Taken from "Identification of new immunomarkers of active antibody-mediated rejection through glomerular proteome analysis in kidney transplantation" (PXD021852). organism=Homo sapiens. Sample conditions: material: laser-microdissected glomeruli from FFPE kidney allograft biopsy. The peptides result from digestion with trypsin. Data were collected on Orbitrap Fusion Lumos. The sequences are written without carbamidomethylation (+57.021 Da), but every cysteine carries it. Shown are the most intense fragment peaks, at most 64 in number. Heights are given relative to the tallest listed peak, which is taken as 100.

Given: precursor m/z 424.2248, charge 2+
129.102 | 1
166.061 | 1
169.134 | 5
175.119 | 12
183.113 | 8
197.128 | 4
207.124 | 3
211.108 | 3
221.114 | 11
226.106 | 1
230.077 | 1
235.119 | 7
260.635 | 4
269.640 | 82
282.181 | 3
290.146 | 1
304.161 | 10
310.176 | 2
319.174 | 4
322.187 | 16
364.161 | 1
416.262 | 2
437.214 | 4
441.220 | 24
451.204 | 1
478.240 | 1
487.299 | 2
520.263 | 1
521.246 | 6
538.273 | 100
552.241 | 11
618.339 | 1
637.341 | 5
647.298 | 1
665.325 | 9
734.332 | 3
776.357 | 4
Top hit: [Gln->pyro-Glu]-QVVPHER (prob. 0.99)
PTMs: cyclisation to pyroglutamate on the N-terminus
Elemental formula: C37H58N12O11
Calculated mass: 846.4348 Da
Matched intensity: 79%
Species: Homo sapiens
Precursor neutral mass: 846.435 Da
Residues the ladder does not order: Q1-V2
Fragment ions:
* 169.134 = int. VP-CO
* 175.119 = y1
* 183.113 = a2
* 197.128 = int. VP
* 207.124 = int. PH-CO
* 211.108 = b2
* 235.119 = int. PH
* 260.635 = y4-H2O²⁺
* 269.640 = y4²⁺
* 282.181 = a3
* 304.161 = y2
* 310.176 = b3
* 319.174 = y5²⁺
* 364.161 = int. PHE
* 441.220 = y3
* 520.263 = y4-H2O
* 521.246 = y4-NH3
* 538.273 = y4
* 637.341 = y5